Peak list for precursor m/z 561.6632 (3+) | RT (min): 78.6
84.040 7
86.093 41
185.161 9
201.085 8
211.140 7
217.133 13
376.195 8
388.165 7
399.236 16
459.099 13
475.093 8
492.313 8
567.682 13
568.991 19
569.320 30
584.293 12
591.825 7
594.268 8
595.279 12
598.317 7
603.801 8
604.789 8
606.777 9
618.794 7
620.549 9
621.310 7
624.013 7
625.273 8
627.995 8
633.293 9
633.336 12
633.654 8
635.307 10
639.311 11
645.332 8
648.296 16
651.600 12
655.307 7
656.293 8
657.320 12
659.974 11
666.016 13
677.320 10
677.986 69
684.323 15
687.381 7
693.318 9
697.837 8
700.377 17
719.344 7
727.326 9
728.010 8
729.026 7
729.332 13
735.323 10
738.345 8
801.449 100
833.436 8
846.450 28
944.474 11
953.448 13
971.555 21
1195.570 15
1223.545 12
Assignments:
y(7): 700.377
b(9)^2: 492.313
Potential peptides:
  SLKELVSLISGLNPGR: tentative, 60%

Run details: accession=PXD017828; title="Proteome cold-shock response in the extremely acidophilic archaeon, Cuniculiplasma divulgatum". The material is from Cuniculiplasma divulgatum. Sample details: strain: S5 (JCM 30642T); material: cells; medium: modified DSMZ medium 88. Digestion: trypsin.